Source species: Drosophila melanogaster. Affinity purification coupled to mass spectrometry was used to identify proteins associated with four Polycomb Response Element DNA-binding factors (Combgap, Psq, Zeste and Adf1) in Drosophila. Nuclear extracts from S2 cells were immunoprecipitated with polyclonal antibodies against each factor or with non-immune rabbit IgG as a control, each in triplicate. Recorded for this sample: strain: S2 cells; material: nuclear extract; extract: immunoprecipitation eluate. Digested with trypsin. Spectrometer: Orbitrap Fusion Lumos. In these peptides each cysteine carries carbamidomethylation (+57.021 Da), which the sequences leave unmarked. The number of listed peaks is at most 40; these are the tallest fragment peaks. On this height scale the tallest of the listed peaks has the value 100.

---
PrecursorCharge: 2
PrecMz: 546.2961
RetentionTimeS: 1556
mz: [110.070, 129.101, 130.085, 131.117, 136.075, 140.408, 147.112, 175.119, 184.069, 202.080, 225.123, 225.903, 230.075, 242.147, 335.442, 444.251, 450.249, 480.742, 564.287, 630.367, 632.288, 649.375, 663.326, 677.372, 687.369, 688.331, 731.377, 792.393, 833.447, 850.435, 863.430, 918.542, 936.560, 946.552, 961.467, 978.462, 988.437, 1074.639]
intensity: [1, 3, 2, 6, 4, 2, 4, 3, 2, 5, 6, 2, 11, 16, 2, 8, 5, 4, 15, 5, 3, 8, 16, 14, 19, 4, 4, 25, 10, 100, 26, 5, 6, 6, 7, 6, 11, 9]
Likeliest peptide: LQYGSVTAPR
Match confidence: secure
Mods: none
Elemental formula: C48H78N14O15
Monoisotopic mass: 1090.5771 Da
Bond coverage: 4 of 9
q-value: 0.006
Source protein: Protein associated with topo II related - 1, isoform A (Patr-1, Q9VEN9)
Taxon: Drosophila melanogaster
Measured neutral mass: 1090.578 Da
Stretches of unproven order: L1-Q2, G4-V6, T7-P9
Ion assignments: 136.08 imm. Y, 175.12 y1, 225.12 b2-NH3, 242.15 b2, 444.25 y4, 480.74 y9-H2O++, 687.37 y7, 731.38 b7-H2O, 850.44 y8, 961.47 y9-NH3